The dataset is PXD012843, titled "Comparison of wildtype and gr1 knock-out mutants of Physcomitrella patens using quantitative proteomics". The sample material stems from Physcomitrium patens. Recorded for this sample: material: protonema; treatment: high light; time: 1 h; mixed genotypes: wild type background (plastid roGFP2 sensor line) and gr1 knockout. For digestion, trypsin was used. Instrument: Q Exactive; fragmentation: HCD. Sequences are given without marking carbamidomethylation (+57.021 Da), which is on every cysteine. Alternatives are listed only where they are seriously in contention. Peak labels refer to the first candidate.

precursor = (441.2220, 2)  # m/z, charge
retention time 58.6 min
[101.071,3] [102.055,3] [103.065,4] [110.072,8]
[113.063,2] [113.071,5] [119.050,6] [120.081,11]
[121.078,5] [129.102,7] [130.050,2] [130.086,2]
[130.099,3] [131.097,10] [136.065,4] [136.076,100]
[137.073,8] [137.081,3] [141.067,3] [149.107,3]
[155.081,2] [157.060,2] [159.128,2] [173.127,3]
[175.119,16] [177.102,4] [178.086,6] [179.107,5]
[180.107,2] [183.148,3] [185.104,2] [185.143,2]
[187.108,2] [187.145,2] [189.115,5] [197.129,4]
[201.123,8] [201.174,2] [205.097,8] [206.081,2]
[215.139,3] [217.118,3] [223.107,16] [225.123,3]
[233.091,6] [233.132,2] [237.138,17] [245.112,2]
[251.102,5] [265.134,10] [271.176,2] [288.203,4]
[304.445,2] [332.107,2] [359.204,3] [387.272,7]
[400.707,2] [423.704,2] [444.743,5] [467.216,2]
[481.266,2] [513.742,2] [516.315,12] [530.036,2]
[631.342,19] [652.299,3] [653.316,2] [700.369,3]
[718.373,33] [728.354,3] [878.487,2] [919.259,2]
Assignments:
175.119 → y1
288.203 → y2
387.272 → y3
516.315 → y4
631.342 → y5
718.373 → y6
251.102 → b2
271.176 → y2-17
700.369 → y6-18
233.091 → b2-18
223.107 → a2
332.107 → int SDE
102.055 → imm. E
136.076 → imm. Y
137.081 → imm. Y 13C
Possible identities: {"YSDEVIR": "99%"}
Calculated mass: 880.4290 Da
Share of listed intensity explained: 51%
Backbone bonds with an ion: 6 of 6
Observed mass: 880.429 Da
Order not fixed by the main ion series: none